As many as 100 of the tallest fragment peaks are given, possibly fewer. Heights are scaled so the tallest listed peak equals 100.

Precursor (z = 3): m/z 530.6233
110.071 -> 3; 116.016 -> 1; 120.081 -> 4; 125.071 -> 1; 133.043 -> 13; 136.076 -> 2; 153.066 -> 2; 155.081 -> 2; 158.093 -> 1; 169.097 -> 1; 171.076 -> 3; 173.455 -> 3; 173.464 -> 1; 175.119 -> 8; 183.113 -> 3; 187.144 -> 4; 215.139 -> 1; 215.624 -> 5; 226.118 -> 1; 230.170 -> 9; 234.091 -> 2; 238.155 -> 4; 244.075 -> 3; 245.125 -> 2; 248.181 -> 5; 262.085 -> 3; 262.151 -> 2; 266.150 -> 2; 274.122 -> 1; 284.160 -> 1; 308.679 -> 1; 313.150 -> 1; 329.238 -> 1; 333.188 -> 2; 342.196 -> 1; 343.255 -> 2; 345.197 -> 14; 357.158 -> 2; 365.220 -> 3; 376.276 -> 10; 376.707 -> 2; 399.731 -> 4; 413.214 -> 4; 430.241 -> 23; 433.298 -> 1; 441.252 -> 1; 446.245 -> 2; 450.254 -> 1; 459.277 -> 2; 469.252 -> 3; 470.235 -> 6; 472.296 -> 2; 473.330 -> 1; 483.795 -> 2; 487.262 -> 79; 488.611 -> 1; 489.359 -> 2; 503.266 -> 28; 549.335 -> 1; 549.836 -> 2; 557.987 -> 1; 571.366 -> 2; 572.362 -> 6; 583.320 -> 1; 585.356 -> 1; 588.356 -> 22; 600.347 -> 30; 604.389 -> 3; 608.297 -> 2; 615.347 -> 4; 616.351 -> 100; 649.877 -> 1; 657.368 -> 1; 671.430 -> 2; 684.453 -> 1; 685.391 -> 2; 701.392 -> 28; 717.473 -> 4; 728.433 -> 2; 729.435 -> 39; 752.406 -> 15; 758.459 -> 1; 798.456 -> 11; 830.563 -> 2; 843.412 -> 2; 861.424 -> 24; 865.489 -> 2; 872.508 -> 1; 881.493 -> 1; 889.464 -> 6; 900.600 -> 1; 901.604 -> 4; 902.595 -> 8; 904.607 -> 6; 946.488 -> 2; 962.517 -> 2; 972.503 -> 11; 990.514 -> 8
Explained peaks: {"175.119": "y1", "262.151": "y2", "333.188": "y3", "430.241": "y4", "215.624": "y4(2+)", "487.262": "y5", "600.347": "y6", "701.392": "y7", "861.424": "y8", "345.197": "b1", "446.245": "b2", "503.266": "b3", "616.351": "b4", "729.435": "b5", "889.464": "b6", "990.514": "b7", "158.093": "y1-NH3", "245.125": "y2-NH3", "413.214": "y4-NH3", "469.252": "y5-H2O", "470.235": "y5-NH3", "583.320": "y6-NH3", "342.196": "y7-H2O(2+)", "843.412": "y8-H2O", "972.503": "b7-H2O", "588.356": "a4", "962.517": "a7", "155.081": "int GP", "169.097": "int PA", "187.144": "int TI-CO", "215.139": "int TI", "226.118": "int GPA", "234.091": "int C[Carbamidomethyl]T-CO", "244.075": "int C[Carbamidomethyl]T-H2O", "262.085": "int C[Carbamidomethyl]T", "274.122": "int IC[Carbamidomethyl]", "313.150": "int GPAS", "133.043": "C(cam) immonium", "230.170": "intact tag"}
Ranking:
  [TMT6plex]-N[Deamidated]TGIIC[Carbamidomethyl]TIGPASR [99%]
Formula: C64[13C]4H117N18[15N]O22S
Theoretical neutral mass: 1588.8446 Da
Error: +2.2 ppm
Intensity explained: 75%
Bonds covered: 12 of 12
Protein: Pyruvate kinase PKM (PKM, P14618)
Position in protein: 44-56
Species: Homo sapiens
Residues the ladder does not order: none

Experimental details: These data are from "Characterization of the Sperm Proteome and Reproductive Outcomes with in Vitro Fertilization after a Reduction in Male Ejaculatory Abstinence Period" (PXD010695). Origin (species): Homo sapiens. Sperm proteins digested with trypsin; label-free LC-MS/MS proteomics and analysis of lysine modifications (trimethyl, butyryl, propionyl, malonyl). Sample conditions: material: sperm from semen; clinical group: normal. Protein digestion was performed with trypsin. MS2 spectra: HCD, acquired on Orbitrap Fusion.